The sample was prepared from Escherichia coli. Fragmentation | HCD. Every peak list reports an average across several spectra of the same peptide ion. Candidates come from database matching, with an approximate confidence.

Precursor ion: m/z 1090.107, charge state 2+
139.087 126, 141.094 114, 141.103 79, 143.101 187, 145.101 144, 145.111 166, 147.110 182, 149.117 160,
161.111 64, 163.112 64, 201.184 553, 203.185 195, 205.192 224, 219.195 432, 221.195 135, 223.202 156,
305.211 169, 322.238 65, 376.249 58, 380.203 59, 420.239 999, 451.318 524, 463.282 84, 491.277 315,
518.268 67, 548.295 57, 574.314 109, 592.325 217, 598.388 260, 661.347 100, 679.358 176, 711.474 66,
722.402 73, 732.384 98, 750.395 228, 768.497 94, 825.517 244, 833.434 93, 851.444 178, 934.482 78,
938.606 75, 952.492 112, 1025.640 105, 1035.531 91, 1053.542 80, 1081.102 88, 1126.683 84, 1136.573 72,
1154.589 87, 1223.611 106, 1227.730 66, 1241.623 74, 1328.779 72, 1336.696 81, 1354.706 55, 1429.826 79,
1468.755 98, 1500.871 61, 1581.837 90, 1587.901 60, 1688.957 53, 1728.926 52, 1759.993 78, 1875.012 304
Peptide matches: {"[iTRAQ8plex]-DATSATTTTSLGGLFK[iTRAQ8plex]": "99%"}
Chemical formula: C81[13C]14H159N23[15N]2O32
Theoretical neutral mass: 2178.1993 Da
Backbone bonds with an ion: 15 of 15
Protein: GTP cyclohydrolase 1 (folE, P0A6T5)
Protein positions: 190-205
Matched peaks:
305.211	whole tag
420.239	b1
451.318	y1
463.282	a2
491.277	b2
574.314	b3-H2O
592.325	b3
598.388	y2
661.347	b4-H2O
679.358	b4
711.474	y3
722.402	a5
732.384	b5-H2O
750.395	b5
768.497	y4
825.517	y5
833.434	b6-H2O
851.444	b6
934.482	b7-H2O
938.606	y6
952.492	b7
1025.640	y7
1035.531	b8-H2O
1053.542	b8
1081.102	prec-H2O²⁺
1126.683	y8
1136.573	b9-H2O
1154.589	b9
1223.611	b10-H2O
1227.730	y9
1241.623	b10
1328.779	y10
1336.696	b11-H2O
1354.706	b11
1429.826	y11
1468.755	b13
1500.871	y12
1581.837	b14
1587.901	y13
1688.957	y14
1728.926	b15
1759.993	y15